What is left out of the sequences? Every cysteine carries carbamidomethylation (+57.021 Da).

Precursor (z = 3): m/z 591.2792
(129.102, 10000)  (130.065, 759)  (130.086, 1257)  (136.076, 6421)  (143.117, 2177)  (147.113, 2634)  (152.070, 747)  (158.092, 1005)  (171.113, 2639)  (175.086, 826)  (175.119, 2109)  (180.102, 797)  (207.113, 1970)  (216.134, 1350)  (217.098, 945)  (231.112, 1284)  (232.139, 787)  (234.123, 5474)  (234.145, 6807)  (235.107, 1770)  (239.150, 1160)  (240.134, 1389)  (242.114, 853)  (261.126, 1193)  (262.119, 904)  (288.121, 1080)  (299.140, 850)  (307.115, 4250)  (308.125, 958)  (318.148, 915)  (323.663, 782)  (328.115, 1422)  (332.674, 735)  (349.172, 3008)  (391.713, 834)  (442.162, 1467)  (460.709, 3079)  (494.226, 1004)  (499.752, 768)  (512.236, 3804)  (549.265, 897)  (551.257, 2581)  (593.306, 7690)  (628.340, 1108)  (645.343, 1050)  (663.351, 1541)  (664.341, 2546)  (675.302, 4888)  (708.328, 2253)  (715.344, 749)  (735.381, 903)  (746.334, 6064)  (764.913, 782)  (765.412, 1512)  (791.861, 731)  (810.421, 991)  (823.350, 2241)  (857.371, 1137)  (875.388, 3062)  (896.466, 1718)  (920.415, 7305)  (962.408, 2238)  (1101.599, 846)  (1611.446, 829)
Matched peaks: {"147.113": "y1", "234.145": "y2", "349.172": "y3", "175.086": "y3^2+", "512.236": "y4", "675.302": "y5", "746.334": "y6", "875.388": "y7", "962.408": "y8", "663.351": "b5", "810.421": "b6", "549.265": "b9^2+", "129.102": "y1-H2O", "130.086": "y1-NH3", "216.134": "y2-H2O", "494.226": "y4-H2O", "857.371": "y7-H2O", "239.150": "b2-H2O", "240.134": "b2-NH3", "645.343": "b5-H2O", "323.663": "b5-NH3^2+", "288.121": "internal SEA", "442.162": "internal YYD", "136.076": "immonium Y"}
Candidates:
1) KQKYDFSEAYYDSK - very strong, 99%
Mods: none; Chemical formula: C81H114N18O27; Monoisotopic mass: 1770.8101 Da; Error: +3.2 ppm; Matched intensity: 47%; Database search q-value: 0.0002; From protein: ABC transporter, substrate-binding protein, family 3 (ANACAC_00234, B0M9L5); Location: 107-120; Protein's organism: Anaerostipes caccae; Neutral mass: 1770.816 Da; Stretches of unproven order: K1-D5

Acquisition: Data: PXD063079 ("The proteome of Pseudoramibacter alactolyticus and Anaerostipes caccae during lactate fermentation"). Organisms in this study: Anaerostipes caccae and Pseudoramibacter alactolyticus. Protease for the digest: trypsin. Instrument used: Q Exactive. Fragmentation used: HCD.